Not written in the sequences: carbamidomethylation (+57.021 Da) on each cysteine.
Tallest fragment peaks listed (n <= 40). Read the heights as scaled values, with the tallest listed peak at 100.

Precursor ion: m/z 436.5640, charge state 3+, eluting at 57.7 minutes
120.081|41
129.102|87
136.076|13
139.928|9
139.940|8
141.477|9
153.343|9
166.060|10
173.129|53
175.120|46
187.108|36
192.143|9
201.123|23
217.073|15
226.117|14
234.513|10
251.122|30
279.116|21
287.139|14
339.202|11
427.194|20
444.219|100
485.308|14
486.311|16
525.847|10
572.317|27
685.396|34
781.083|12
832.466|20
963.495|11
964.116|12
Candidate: GSSLMFLKPGDR, very strong, 99%
PTMs: none
Chemical formula: C57H94N16O17S
Calculated mass: 1306.6704 Da
Error: -0.1 ppm
Backbone bonds with an ion: 6 of 11
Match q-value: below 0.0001
Protein: serine-type D-Ala-D-Ala carboxypeptidase (dacC, B4ET08)
Location: 107-118
Organism: Proteus mirabilis
Neutral mass: 1306.670 Da
Interpreted peaks: 120.081 immonium F; 173.129 internal SL-CO; 175.120 y1+; 201.123 internal SL; 251.122 internal MF-CO; 279.116 internal MF; 427.194 y4-NH3+; 444.219 y4+; 572.317 y5+; 685.396 y6+; 832.466 y7+; 963.495 y8+

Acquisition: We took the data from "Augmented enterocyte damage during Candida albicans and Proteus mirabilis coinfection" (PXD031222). The study's record names Candida albicans and Proteus mirabilis HI4320. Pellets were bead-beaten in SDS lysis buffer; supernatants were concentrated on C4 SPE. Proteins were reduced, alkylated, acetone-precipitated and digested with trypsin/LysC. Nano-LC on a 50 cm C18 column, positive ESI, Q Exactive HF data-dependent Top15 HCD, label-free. Sample details: strain: HI4320; medium: KBM cell culture medium; treatment: none (unconditioned medium); time: 5 h. Peptides were produced with trypsin as the protease. Instrument: Q Exactive HF.